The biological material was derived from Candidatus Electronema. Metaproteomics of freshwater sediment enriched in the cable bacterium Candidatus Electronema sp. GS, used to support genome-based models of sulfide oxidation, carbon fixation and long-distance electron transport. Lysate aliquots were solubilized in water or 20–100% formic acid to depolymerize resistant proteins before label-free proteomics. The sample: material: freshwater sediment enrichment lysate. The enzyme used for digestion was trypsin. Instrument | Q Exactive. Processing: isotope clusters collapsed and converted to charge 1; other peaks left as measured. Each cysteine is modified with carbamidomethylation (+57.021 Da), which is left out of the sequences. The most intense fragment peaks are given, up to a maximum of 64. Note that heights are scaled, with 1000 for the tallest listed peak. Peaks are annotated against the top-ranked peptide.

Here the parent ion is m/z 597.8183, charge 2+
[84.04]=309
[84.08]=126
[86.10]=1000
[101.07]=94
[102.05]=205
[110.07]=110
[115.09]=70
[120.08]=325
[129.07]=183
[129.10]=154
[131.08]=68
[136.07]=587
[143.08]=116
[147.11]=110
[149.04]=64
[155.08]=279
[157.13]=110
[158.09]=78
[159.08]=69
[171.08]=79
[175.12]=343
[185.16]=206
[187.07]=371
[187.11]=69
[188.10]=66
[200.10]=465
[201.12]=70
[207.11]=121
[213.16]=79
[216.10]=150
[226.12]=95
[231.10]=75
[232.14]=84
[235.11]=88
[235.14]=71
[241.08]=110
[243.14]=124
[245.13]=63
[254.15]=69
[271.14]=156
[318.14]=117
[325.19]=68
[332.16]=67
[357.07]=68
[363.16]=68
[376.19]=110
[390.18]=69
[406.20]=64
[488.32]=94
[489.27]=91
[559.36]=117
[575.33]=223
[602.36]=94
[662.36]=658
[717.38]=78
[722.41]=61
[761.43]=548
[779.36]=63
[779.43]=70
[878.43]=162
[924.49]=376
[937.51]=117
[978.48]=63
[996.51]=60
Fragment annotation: a2 (101.07), imm F (120.08), b2 (129.07), imm Y (136.07), y1-17 (158.09), y1 (175.12), b3 (200.10), y2 (232.14), a4 (243.14), b4 (271.14), internal SPF (332.16), internal GAAY (363.16), y5 (575.33), y6 (662.36), y7 (761.43), y8 (924.49)
Proposed peptides:
1. AGAAYVSPFVGR (confidence 99%)
Theoretical neutral mass: 1193.6193 Da; Intensity explained: 42%; From protein: Probable transaldolase (tal, A0A521G409); Residues: 121-132; Measured neutral mass: 1193.622 Da